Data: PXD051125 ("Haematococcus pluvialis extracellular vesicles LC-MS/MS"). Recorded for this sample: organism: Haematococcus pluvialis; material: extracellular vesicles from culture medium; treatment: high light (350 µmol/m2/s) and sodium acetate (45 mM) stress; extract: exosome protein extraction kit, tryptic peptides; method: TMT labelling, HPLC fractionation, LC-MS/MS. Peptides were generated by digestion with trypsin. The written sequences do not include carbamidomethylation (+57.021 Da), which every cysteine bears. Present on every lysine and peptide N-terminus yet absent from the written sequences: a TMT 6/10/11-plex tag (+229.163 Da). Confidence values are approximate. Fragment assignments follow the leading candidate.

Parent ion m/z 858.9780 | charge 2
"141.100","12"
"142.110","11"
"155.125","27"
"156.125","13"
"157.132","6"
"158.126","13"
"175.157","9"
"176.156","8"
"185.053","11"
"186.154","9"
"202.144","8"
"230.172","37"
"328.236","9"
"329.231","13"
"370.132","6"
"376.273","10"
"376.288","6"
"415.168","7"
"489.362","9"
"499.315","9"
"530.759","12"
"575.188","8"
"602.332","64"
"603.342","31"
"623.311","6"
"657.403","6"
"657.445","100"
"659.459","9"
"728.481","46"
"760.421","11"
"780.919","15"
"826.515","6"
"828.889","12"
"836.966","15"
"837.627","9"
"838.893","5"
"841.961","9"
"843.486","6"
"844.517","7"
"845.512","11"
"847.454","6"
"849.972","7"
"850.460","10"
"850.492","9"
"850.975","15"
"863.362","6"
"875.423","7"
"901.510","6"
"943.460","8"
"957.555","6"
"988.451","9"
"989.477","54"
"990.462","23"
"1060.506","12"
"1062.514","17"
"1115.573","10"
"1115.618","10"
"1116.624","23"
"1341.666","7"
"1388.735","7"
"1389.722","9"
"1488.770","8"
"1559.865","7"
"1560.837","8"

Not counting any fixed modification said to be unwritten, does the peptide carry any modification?
No.

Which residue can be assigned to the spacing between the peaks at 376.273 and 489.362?
Gap 113.089: leucine or isoleucine (L/I), residue mass 113.084.

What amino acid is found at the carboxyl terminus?
Lysine, symbol K.

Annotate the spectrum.
376.273 → y1+
489.362 → y2+
657.445 → y4+
728.481 → y5+
957.555 → y7+
1115.618 → y9+
1388.735 → y12+
602.332 → b4+
989.477 → b8+
1060.506 → b9+
1341.666 → b12+
849.972 → prec-H2O++
850.460 → prec-NH3++

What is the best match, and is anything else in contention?
VTGDGTNDAPALK
Estimated probability: 99%
Other contenders: none

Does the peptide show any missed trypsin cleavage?
Missed cleavages: none.

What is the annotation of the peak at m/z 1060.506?
That peak, m/z 1060.506, is b9+: the first 9 residues (VTGDGTNDA), charge 1+.

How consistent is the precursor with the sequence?
theoretical_mz=858.9803; error=-2.6 ppm.